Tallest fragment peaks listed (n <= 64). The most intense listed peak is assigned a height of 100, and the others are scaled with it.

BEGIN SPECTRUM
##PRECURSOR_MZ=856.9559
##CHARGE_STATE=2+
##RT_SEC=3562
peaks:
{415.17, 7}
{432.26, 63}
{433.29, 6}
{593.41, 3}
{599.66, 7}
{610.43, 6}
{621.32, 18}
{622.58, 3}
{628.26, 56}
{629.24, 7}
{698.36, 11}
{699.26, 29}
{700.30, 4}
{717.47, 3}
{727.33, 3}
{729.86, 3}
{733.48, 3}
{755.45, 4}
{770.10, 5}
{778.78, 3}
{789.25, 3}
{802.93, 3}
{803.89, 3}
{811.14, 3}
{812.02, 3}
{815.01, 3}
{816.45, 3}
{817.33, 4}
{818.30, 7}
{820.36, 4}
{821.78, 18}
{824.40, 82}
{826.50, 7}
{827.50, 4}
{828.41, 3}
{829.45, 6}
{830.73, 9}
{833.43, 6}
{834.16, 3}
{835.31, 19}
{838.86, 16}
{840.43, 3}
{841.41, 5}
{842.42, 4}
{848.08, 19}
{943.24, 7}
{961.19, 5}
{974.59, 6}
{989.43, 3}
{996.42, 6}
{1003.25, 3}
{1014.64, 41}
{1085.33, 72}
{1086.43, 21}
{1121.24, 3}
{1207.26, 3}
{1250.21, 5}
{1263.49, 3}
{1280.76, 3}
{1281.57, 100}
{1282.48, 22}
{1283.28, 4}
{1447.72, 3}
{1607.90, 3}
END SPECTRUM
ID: [TMT6plex]-VQAAVGTSAAPVPSDN 0.90
Calculated monoisotopic mass: 1711.8944 Da
Explained intensity: 60%
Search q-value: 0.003
Protein: Apolipoprotein E (APOE, P02649)
Protein positions: 301-316
Specificity: one end was not made by the enzyme
Residues whose order the peaks leave open: V1-V5, T7-A9, P11-V12, P13-N16
Fragment annotation: 432.26 y4; 628.26 y6; 699.26 y7; 698.36 b5; 755.45 b6; 1014.64 b9; 1085.33 b10; 1281.57 b12; 415.17 y4-NH3; 840.43 y9-NH3; 996.42 b9-H2O; 1447.72 b14-H2O; 727.33 a6; 848.08 precursor-H2O++; 433.29 y4 iso1; 629.24 y6 iso1; 700.30 y7 iso1; 1086.43 b10 iso1; 1282.48 b12 iso1

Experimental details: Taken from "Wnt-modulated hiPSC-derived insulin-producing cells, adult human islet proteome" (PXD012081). Source organism: Homo sapiens. Recorded for this sample: run type: fraction series; material: hiPSC-derived pancreatic endocrine cells and adult pancreatic islets (mixed in TMT pool); extract: basic pH reversed-phase peptide fraction. The protease used was trypsin. Spectra from Orbitrap Fusion, fragmentation method CID. MS2 resolution: low (0.5 m/z tolerance).